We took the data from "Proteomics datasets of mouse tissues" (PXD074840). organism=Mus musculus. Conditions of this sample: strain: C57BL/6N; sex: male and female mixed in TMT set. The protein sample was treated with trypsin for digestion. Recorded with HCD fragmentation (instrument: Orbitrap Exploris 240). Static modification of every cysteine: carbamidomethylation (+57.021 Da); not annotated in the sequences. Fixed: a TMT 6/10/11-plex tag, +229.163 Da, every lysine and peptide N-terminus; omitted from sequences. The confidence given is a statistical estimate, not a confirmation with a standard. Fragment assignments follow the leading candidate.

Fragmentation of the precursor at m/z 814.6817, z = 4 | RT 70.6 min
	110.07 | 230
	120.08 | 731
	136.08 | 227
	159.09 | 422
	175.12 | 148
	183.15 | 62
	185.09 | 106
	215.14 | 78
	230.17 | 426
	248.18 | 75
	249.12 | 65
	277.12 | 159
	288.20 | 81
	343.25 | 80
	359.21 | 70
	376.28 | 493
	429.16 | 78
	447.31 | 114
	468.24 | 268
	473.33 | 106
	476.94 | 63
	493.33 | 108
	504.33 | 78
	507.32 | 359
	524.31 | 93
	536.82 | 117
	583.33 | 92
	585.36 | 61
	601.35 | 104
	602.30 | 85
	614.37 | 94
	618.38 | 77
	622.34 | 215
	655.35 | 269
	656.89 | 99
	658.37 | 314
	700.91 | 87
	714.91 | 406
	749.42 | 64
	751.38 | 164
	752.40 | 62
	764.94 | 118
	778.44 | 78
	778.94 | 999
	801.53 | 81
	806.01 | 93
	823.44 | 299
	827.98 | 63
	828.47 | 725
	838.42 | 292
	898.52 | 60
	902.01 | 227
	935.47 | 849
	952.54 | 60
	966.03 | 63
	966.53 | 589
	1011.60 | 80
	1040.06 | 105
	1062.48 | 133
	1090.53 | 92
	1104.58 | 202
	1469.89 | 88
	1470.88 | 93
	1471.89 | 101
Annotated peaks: y1 376.28, y2 507.32, y3 622.34, y4 751.38, y5 838.42, y6 935.47, y6^2 468.24, b1 359.21, b3 602.30, b5^2 536.82, b6^2 601.35, b7^2 658.37, b8^2 714.91, b9^2 778.94, b10^2 828.47, b11^2 902.01, b12^2 966.53, b13^2 1040.06, b14^2 1104.58, int(PS) 185.09, int(FE-28) 249.12, int(FE) 277.12, int(PSED) 429.16, immonium F 120.08, intact tag 230.17
Leading candidate: ENEIKENIQVFEFELPSEDMK, confident
Calculated monoisotopic mass: 3254.6989 Da | Mass error: -0.4 ppm | Cleavages seen: 18 of 20 | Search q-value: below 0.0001 | Source protein: Aldo-keto reductase family 1, member C19 (Akr1c19, G3X9Y6) | Residues: 274-294 | Precursor neutral mass: 3254.698 Da